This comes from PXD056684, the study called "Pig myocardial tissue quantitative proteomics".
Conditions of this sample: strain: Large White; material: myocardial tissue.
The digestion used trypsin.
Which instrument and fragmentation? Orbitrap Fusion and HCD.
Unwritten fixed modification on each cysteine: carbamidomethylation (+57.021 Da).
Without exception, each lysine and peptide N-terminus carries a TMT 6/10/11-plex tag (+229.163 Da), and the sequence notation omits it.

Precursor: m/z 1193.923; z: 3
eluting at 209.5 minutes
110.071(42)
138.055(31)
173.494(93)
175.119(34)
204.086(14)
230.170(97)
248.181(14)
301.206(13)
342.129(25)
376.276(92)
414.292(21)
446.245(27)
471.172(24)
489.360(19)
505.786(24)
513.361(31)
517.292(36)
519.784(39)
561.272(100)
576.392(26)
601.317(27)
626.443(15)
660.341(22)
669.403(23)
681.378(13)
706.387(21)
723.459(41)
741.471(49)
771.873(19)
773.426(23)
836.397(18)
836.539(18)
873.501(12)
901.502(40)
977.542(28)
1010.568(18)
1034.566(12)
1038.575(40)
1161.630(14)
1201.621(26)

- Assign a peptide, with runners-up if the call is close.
  1. ALVLDCHYPEDEIGQEDEAQSDIFSIK	0.99

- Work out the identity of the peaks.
  - intact tag, 230.170
- y1, 376.276
- b5, 741.471
- H immonium, 110.071
- y4, 723.459
- b6, 901.502
- b7^2, 519.784
- b3, 513.361
- b8^2, 601.317
- b8, 1201.621
- y3, 576.392
- int PED, 342.129
- int PEDE, 471.172
- b2, 414.292
- b11^2, 771.873
- y2, 489.360
- y5, 836.539
- b12^2, 836.397
- b4, 626.443
- b1, 301.206
- a6, 873.501

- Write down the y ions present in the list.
  y1, y2, y3, y4 and y5.

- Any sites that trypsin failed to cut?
  No missed cleavages.

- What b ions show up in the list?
  b1, b2, b3, b4, b5, b6, b7, b8, b11 and b12.